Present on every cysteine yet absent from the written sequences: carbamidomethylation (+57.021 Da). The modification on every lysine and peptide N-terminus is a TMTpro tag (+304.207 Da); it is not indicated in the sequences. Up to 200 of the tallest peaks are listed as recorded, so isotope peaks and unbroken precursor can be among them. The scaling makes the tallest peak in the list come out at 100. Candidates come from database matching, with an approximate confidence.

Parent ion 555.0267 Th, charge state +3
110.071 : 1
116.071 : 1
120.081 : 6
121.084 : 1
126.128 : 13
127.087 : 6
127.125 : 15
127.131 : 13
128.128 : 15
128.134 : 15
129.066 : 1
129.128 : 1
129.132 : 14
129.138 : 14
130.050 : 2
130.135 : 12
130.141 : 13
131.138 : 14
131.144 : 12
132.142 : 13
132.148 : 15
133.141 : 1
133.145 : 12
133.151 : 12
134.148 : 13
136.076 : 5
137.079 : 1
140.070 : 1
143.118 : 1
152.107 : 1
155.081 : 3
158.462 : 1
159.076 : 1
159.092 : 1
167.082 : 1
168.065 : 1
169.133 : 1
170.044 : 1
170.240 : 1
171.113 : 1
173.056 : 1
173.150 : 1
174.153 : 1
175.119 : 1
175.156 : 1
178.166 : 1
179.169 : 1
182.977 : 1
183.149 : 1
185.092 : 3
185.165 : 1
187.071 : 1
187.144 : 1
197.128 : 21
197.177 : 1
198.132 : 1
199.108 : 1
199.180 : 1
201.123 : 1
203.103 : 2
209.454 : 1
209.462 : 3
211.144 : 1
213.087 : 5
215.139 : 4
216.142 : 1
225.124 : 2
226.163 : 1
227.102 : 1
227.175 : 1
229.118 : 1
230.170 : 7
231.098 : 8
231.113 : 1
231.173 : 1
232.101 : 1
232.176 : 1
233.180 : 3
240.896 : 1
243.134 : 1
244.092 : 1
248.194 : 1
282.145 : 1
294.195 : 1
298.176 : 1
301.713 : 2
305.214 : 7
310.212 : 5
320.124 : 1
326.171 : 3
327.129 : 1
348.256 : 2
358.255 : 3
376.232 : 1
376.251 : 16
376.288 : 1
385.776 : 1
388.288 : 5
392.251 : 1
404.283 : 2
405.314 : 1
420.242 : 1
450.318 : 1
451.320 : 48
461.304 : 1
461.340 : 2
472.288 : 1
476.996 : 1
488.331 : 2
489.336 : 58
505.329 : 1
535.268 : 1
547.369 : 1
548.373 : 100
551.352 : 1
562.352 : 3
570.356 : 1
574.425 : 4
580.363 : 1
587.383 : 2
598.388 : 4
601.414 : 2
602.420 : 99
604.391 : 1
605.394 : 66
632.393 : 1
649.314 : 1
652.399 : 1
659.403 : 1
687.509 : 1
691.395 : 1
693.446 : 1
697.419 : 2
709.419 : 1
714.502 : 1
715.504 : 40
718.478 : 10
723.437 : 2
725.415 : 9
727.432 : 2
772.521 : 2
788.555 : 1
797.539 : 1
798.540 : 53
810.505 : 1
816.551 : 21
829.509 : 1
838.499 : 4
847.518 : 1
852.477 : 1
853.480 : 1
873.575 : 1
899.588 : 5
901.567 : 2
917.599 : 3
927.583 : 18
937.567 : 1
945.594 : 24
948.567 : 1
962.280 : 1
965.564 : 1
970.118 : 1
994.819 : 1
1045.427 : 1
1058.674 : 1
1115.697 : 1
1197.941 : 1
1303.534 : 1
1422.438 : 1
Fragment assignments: 451.320 y1 +K, 226.163 y1++, 548.373 y2 +P, 605.394 y3 +G, 718.478 y4 +I, 847.518 y5 +E, 948.567 y6 +T, 392.251 y8+++ +IL, 376.251 b1 +A, 489.336 b2 +L, 602.420 b3 +I, 715.504 b4 +L, 816.551 b5 +T, 945.594 b6 +E, 1058.674 b7 +I, 1115.697 b8 +G, 587.383 y3-H2O, 829.509 y5-H2O, 798.540 b5-H2O, 927.583 b6-H2O, 348.256 a1, 461.340 a2, 574.425 a3, 687.509 a4, 788.555 a5, 917.599 a6, 127.087 int GP-CO, 143.118 int IG-CO, 155.081 int GP, 171.113 int IG, 187.144 int LT-CO, 197.128 int LT-H2O, 199.180 int LI-CO, 203.103 int TE-CO, 213.087 int TE-H2O, 215.139 int LT, 225.124 int EI-H2O, 227.175 int LI, 231.098 int TE, 243.134 int EI, 305.214 tag ion, 126.128 tag reporter, 127.125 tag reporter, 127.131 tag reporter, 128.128 tag reporter, 128.134 tag reporter, 129.128 tag reporter, 129.132 tag reporter, 129.138 tag reporter, 130.135 tag reporter, 130.141 tag reporter, 131.138 tag reporter, 131.144 tag reporter, 132.142 tag reporter, 132.148 tag reporter, 133.141 tag reporter, 133.145 tag reporter, 133.151 tag reporter, 134.148 tag reporter, 198.132 int LT-H2O isotope, 216.142 int LT isotope, 232.101 int TE isotope
Candidate: ALILTEIGPK
Reliability: 0.99
Formula: C65[13C]14H137N13[15N]4O20 | Backbone bonds with an ion: 9 of 9 | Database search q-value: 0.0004 | Protein's organism: Python bivittatus

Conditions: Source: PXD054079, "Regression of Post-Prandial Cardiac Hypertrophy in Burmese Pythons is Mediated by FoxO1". The sample under study is from Python bivittatus. Recorded for this sample: material: heart ventricle tissue; mixed: pooled feeding timepoints (TMT multiplex). Cleavage enzyme: trypsin. Data were collected on Q Exactive HF-X. The software merged each recognised isotope cluster into one peak at charge 1.